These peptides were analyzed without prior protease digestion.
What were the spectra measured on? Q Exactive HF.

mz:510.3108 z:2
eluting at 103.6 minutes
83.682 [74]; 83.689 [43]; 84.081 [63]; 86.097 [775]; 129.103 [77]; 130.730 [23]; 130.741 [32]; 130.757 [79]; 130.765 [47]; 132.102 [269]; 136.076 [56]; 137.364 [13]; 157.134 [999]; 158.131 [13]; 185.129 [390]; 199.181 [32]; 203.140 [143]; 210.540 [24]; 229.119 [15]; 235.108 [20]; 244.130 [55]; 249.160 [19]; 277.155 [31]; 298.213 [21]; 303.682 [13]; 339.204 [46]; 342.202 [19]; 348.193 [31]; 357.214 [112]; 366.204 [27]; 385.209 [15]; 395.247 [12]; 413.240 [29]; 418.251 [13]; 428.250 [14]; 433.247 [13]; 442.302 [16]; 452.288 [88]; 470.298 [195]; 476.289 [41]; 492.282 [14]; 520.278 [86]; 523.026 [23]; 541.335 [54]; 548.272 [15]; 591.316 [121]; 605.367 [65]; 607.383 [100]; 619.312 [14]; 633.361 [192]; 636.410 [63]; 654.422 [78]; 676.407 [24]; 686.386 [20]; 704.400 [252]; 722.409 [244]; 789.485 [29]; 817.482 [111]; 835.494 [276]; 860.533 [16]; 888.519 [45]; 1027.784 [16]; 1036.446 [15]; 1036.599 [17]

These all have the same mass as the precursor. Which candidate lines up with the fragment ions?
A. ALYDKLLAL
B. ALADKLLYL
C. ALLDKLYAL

C - ALLDKLYAL. Matched b and y ions: 10 for A, 5 for B and 14 for C.

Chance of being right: 0.99
Fragment matches:
84.081 imm. K-NH3
86.097 imm. L/I
132.102 y1
136.076 imm. Y
157.134 a2
185.129 b2
203.140 y2
229.119 int(LD)
235.108 int(YA)
244.130 int(DK)
249.160 int(LY-CO)
277.155 int(LY)
298.213 b3
342.202 int(LLD)
348.193 y3-H2O
357.214 int(LDK)
366.204 y3
413.240 b4
418.251 y7++
470.298 int(LLDK)
476.289 int(KLYA)
520.278 int(DKLY)
541.335 b5
607.383 y5
636.410 b6-H2O
654.422 b6
704.400 y6-H2O
722.409 y6
789.485 a7
817.482 b7
835.494 y7
888.519 b8